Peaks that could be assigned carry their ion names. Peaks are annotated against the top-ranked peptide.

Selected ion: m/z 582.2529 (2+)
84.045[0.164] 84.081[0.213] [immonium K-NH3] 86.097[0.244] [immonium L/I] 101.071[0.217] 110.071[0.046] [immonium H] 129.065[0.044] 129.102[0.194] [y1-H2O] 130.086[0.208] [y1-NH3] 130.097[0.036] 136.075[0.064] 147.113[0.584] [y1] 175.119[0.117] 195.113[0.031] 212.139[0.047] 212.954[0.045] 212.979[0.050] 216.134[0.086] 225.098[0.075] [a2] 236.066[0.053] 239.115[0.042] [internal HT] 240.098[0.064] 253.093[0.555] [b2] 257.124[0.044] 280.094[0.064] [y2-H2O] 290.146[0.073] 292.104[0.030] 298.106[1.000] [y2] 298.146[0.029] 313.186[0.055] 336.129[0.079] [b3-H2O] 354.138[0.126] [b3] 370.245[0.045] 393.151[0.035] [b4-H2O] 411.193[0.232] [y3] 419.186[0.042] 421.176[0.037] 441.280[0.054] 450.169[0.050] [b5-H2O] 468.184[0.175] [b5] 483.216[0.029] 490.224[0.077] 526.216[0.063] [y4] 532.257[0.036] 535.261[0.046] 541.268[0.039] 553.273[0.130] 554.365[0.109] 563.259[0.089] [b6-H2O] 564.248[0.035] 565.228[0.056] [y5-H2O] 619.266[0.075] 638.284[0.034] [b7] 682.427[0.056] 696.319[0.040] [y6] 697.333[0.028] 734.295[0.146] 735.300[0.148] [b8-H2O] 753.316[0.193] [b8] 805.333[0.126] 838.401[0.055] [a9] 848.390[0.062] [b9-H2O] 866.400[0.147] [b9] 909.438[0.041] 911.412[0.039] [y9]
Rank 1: DHTGGIGDIC[Trioxidation]K
Assignment confidence: 0.90
PTMs: trioxidation on C10; Chemical formula: C45H74N14O20S; Error: -1.0 ppm; Cleavages seen: 7 of 10; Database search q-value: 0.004; Protein: Endoribonuclease LACTB2 (LACTB2, Q1LZ83); Protein's organism: Bos taurus; Residues whose order the peaks leave open: D1-H2, I6-G7

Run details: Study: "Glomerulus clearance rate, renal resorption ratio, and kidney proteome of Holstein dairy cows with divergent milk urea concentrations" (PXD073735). The biological source of the sample is Bos taurus. Sample details: strain: German Holstein; material: kidney cortex and medulla; medium: total mixed ration, 15% crude protein. Cleaved with trypsin. The instrument used was Q Exactive HF.